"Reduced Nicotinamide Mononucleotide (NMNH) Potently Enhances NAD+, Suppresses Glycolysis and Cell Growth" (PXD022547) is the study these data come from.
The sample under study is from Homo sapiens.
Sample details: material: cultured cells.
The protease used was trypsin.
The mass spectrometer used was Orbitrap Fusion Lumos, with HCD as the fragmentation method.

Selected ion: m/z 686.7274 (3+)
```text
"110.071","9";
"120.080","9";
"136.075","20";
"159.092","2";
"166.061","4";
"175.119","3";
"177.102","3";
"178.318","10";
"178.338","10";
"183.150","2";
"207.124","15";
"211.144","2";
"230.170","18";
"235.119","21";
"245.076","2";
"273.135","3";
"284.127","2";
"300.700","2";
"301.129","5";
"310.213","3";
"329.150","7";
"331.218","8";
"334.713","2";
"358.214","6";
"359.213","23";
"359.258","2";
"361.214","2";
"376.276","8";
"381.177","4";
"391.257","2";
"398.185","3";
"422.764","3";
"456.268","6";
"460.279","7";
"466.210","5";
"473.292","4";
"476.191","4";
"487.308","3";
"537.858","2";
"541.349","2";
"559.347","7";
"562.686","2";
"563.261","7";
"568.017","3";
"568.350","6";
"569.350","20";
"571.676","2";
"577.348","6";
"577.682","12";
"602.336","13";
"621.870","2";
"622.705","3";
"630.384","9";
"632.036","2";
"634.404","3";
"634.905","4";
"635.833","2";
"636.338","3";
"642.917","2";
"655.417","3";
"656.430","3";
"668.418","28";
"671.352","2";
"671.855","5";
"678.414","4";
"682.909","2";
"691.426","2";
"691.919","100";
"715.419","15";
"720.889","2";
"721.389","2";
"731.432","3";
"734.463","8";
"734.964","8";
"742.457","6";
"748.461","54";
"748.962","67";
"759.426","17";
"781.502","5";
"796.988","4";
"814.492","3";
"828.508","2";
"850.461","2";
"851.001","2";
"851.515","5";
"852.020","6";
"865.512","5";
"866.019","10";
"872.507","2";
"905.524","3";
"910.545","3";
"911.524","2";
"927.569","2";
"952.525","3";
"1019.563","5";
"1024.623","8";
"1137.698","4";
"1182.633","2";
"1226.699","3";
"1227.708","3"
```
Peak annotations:
* 110.071 = immonium H
* 120.080 = immonium F
* 136.075 = immonium Y
* 183.150 = int PL-28
* 207.124 = int PH-28
* 211.144 = int PL
* 230.170 = whole tag
* 235.119 = int PH
* 273.135 = int HY-28
* 301.129 = int HY
* 310.213 = int PLV
* 329.150 = y2
* 331.218 = a1
* 359.213 = b1
* 398.185 = int PHY
* 456.268 = b2
* 466.210 = y3
* 473.292 = int K(tmt)D
* 487.308 = int EK(tmt)
* 563.261 = y4
* 569.350 = b3
* 602.336 = int EK(tmt)D
* 634.404 = b7^2+
* 634.905 = b7^2+ M+1
* 668.418 = b4
* 682.909 = b8-18^2+
* 691.919 = b8^2+
* 715.419 = int IEK(tmt)D
* 748.461 = b9^2+
* 748.962 = b9^2+ M+1
* 781.502 = b5
* 796.988 = b10^2+
* 865.512 = b11^2+
* 866.019 = b11^2+ M+1
* 910.545 = b6
Peptide: (tmt)-EPLVIEK(tmt)DLPHYF
How sure: high, 99%
Calculated mass: 2057.1603 Da
Error: +0.0 ppm
Taxon: Homo sapiens
Termini: one end was not made by the enzyme
Order not fixed by the main ion series: Y12-F13